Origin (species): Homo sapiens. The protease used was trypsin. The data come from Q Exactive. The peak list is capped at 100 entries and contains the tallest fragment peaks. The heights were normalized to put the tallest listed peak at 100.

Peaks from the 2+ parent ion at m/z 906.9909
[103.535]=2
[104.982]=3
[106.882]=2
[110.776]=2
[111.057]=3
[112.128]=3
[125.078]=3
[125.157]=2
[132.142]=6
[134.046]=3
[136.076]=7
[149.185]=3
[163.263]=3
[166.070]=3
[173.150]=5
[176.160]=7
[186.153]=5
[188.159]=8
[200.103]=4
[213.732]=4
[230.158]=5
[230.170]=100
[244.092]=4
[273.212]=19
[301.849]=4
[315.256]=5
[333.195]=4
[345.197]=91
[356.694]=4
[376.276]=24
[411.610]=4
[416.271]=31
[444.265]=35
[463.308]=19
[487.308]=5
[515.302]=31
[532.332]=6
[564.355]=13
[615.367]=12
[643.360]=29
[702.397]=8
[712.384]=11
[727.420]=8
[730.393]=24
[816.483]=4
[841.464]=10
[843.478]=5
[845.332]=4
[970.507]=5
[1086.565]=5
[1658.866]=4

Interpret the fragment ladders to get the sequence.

The precursor, m/z 906.9909 with charge state 2+, has neutral mass 1811.967 Da.

y ladder as read from the C-terminus, with water plus a proton (19.018) as the base:
y1 376.276: +357.258 = K(+229.16)
y2 463.308: +87.032 = S
y3 564.355: +101.047 = T
y4 727.420: +163.065 = Y
y5 841.464: +114.044 = N
y6 970.507: +129.043 = E
Intact peptide (MH+) less the final y ion: 842.47 = a gap that this step does not resolve

For the b series, read from the N-terminus and start from a proton (1.007):
b1 345.197: +344.190 = D with the terminal +229.16
b2 444.265: +99.068 = V
b3 515.302: +71.037 = A
b4 643.360: +128.058 = Q
b5 730.393: +87.033 = S
b6 843.478: +113.085 = L/I
b8 1086.565: +243.087 = a gap (could be D + Q, or E + N, or G + W, in either order)

The match is [TMT6plex]-DVAQSLENYTSK[TMT6plex] (calculated mass 1811.967 Da). The steps do not tell L from I, so the letters chosen there are not shown by the ladders.

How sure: 0.99
Peak labels:
376.276 y1
463.308 y2
564.355 y3
727.420 y4
841.464 y5
970.507 y6
345.197 b1
444.265 b2
515.302 b3
643.360 b4
730.393 b5
843.478 b6
1086.565 b8
712.384 b5-H2O
416.271 a2
487.308 a3
615.367 a4
702.397 a5
200.103 int(AQ)
244.092 int(EN)
136.076 imm(Y)
230.170 whole tag